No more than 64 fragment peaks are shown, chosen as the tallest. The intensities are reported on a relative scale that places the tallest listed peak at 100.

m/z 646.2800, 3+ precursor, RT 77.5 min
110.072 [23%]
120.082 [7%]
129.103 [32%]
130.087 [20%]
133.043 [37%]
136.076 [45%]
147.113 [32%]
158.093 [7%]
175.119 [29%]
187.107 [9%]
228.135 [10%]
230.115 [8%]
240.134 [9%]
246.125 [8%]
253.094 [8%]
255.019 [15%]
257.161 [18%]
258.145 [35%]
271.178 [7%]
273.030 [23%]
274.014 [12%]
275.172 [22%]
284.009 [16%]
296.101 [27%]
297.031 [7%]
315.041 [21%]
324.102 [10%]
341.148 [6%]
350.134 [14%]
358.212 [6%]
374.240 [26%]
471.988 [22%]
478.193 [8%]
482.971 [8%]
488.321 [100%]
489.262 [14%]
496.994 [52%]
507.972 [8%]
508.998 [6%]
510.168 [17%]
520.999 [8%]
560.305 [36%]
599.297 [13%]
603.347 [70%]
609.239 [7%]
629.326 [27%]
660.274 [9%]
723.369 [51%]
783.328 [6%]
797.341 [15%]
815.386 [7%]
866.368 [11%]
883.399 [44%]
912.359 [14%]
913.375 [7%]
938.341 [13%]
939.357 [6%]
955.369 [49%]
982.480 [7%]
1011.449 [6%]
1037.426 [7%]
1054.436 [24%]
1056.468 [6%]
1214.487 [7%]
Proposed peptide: (+43.01)-DHMREAGDVC(+57.02)YADVQK
Posterior probability: 99%
Chemical formula: C78H121N25O29S2 | Theoretical neutral mass: 1935.8203 Da | Matched intensity: 51% | Bond coverage: 10 of 15 | Protein: Serine/arginine-rich splicing factor 9 (SRSF9, Q13242) | Location: 129-144 | Taxon: Homo sapiens | Neutral mass: 1935.818 Da | Order taken from the database: D1-H2, M3-A6, G7-D8
Ions assigned: imm(H) at 110.072, y1-H2O at 129.103, y1-NH3 at 130.087, imm(C(cam)) at 133.043, imm(Y) at 136.076, y1 at 147.113, int. VQ at 228.135, y2-H2O at 257.161, y2-NH3 at 258.145, y2 at 275.172, b2 at 296.101, int. C(+57.02)Y at 324.102, int. YAD at 350.134, y3 at 374.240, b8(2+) at 478.193, y4 at 489.262, int. C(+57.02)YAD at 510.168, y5 at 560.305, y6 at 723.369, b6 at 783.328, y7-NH3 at 866.368, y7 at 883.399, b8-NH3 at 938.341, b8 at 955.369, b9 at 1054.436

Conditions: The sample was sourced from Homo sapiens. Conditions of this sample: strain: HEK293T; material: cells; method: Q Exactive, data-dependent MS/MS. Digest: trypsin. The fragments were produced by HCD.